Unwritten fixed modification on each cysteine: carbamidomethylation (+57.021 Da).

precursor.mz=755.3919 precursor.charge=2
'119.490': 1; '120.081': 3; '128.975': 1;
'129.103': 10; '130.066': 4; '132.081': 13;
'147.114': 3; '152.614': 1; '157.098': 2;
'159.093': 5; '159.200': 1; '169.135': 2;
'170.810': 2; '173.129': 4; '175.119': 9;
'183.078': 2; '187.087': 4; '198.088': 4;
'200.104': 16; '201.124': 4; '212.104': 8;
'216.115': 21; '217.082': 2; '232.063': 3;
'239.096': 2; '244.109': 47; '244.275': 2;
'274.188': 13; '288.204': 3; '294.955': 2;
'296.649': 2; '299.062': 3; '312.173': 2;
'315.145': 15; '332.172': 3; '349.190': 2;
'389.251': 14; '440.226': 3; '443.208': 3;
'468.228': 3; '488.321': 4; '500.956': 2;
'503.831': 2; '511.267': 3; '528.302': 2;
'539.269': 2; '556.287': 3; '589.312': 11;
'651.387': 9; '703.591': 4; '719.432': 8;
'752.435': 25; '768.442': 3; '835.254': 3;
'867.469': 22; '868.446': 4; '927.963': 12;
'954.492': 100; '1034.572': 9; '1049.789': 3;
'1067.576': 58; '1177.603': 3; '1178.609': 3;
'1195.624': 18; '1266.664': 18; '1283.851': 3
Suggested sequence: GWAQLSDTYVTLR (confidence 0.99)
PTMs: none | Elemental formula: C68H104N18O21 | Theoretical neutral mass: 1508.7623 Da | Share of listed intensity explained: 72% | Cleavages seen: 11 of 12 | From protein: Beta-adducin (ADD2, P35612) | Precursor neutral mass: 1508.769 Da | Stretches of unproven order: G1-W2
Interpreted peaks:
y8	954.49
y9	1067.58
b2	244.11
y6	752.44
y7	867.47
a2	216.12
y10	1195.62
y11	1266.66
int AQ	200.10
b3	315.15
y3	389.25
y10-H2O++	589.31
y1	175.12
y5	651.39
imm. W	159.09
int LS-CO	173.13
y4	488.32
int LS	201.12
y10-NH3	1178.61
y2	288.20
b4	443.21
y10-H2O	1177.60
b5	556.29
b5-NH3	539.27
int DT	217.08

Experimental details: Sample species: Homo sapiens. Dissociation method: HCD.